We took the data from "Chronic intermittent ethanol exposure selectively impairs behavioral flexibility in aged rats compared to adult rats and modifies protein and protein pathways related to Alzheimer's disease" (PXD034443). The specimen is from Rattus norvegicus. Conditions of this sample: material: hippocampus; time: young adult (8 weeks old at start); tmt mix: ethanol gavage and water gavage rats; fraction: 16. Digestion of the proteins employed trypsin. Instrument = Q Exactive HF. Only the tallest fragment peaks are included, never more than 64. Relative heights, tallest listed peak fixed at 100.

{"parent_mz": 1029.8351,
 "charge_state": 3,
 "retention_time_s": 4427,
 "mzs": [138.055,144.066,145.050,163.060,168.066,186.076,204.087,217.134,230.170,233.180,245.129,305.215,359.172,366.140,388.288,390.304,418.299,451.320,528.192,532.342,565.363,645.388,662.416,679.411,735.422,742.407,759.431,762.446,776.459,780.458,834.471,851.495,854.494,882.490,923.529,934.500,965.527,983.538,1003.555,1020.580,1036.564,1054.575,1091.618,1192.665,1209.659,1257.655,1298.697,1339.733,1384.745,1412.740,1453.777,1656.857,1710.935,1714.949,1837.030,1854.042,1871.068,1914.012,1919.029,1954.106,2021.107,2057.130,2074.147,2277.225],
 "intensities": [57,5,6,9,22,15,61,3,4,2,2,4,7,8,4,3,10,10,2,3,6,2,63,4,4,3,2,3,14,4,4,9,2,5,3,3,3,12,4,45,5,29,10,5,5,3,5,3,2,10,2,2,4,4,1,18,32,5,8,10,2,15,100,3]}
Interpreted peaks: y1 = 451.320 | y2 = 565.363 | y3 = 662.416 | y4 = 776.459 | y5 = 923.529 | y6 = 1020.580 | y7 = 1091.618 | y8 = 1192.665 | y9 = 1339.733 | y10 = 1453.777 | b1 = 418.299 | b2 = 532.342 | b3 = 679.411 | b4 = 780.458 | b5 = 851.495 | b8 = 1209.659 | y3-NH3 = 645.388 | y4-NH3 = 759.431 | y6-NH3 = 1003.555 | b4-H2O = 762.446 | b5-NH3 = 834.471 | a1 = 390.304 | ox HexNAc fragment = 138.055 | ox HexNAc fragment = 144.066 | ox HexNAc-2H2O = 168.066 | ox HexNAc-H2O = 186.076 | ox HexNAc = 204.087 | ox HexHexNAc = 366.140 | ox Hex2HexNAc = 528.192 | Y0 = 1871.068 | Y1 = 2074.147 | Y2 = 2277.225 | internal PF-CO = 217.134 | internal PF = 245.129 | internal PFN = 359.172 | intact tag = 305.215
Candidate sequences:
1. [TMTpro]-IN[Glycan:HexNAc2Hex5]FTAPFNPNK[TMTpro] (90%)
Formula: C121[13C]14H213N19[15N]4O57
Calculated monoisotopic mass: 3086.4827 Da
Precursor error: +0.3 ppm
Share of listed intensity explained: 75%
Cleavages seen: 10 of 10
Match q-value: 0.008
From protein: Metabotropic glutamate receptor 3 (Grm3, P31422)
Residues: 438-448
Protein's organism: Rattus norvegicus
Order taken from the database: none